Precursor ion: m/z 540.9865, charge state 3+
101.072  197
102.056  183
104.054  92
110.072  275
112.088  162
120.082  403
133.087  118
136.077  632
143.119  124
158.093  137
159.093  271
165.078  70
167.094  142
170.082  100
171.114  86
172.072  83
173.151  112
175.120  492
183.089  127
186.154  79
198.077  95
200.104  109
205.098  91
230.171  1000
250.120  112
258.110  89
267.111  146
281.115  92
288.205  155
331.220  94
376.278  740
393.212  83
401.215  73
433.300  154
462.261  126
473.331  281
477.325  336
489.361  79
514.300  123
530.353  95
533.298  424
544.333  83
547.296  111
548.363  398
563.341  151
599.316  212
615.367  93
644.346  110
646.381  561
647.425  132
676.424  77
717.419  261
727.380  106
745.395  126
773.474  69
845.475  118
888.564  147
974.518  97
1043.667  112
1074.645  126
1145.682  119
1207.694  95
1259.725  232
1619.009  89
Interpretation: (tmt)-TMALAQEVATK(tmt) [confident]
Chemical formula: C65[13C]8H127N15[15N]2O21S | Precursor error: +3.4 ppm | Intensity explained: 40% | Peptide ends: one end was not made by the enzyme | Residues the ladder does not order: none
Explained peaks: 376.278 (y1) | 477.325 (y2) | 548.363 (y3) | 647.425 (y4) | 331.220 (b1) | 462.261 (b2) | 533.298 (b3) | 646.381 (b4) | 717.419 (b5) | 845.475 (b6) | 974.518 (b7) | 530.353 (y3-H2O) | 101.072 (immonium Q) | 102.056 (immonium E) | 104.054 (immonium M) | 230.171 (intact tag)

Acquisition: Source organism: Cupriavidus necator H16. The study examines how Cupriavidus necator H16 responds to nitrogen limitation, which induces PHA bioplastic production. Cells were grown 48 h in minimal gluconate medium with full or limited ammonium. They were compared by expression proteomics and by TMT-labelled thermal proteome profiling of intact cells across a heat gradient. The sample: strain: H16; material: cells. Proteolytic enzyme: trypsin. Instrument for these spectra: Q Exactive. Fragments with a clear isotope pattern were recalculated as singly charged ions.